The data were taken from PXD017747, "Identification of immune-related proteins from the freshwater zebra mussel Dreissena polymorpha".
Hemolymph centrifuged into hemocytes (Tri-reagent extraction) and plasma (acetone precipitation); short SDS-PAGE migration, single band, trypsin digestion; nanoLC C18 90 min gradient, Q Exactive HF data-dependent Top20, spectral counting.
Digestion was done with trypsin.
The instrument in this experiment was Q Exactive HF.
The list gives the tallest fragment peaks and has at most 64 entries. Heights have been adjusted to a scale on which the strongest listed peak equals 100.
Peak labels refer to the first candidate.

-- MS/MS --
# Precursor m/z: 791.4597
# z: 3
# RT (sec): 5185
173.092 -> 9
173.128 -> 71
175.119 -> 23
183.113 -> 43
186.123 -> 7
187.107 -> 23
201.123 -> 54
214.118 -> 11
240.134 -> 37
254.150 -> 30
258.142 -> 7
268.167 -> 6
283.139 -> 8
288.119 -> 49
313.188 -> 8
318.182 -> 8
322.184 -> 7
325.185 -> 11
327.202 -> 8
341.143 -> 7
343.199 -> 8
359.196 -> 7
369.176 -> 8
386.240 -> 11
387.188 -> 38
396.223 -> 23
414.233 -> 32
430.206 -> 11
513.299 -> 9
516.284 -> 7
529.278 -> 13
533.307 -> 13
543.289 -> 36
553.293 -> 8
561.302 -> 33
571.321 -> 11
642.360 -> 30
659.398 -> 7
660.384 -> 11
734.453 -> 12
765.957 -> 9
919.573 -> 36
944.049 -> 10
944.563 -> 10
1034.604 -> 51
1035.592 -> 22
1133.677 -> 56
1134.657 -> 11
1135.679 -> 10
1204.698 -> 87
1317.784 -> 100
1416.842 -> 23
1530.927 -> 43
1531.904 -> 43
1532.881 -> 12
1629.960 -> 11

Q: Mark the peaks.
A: 1317.784 is y_11; 1204.698 is y_10; 173.128 is a_2; 1133.677 is y_9; 201.123 is b_2; 1034.604 is y_8; 288.119 is int(TAD); 1530.927 is y_13; 183.113 is b_2-H2O; 387.188 is b_4; 919.573 is y_7; 414.233 is int(SLVN); 254.150 is b_3-H2O; 175.119 is y_1; 187.107 is int(SV); 1416.842 is y_12; 734.453 is y_6; 214.118 is int(VN); 1629.960 is y_14; 944.049 is y_17++; 173.092 is int(TA); 765.957 is y_13++; 313.188 is int(VNV); 369.176 is b_4-H2O; 327.202 is int(LVN); 186.123 is int(VN-CO); 659.398 is y_11++; 322.184 is y_2

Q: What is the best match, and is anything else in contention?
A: VTADVGSLVNVLAVDK[Carbamidomethyl]SVLLFR (probable)

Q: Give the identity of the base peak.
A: m/z 1317.784 is assigned as y_11, that is, the last 11 residues (LAVDKSVLLFR), charge 1+.

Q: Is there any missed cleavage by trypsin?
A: There are none.

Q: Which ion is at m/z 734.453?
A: What appears at m/z 734.453 is y_6, namely the last 6 residues (SVLLFR), charge 1+.

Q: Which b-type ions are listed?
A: b2 and b4.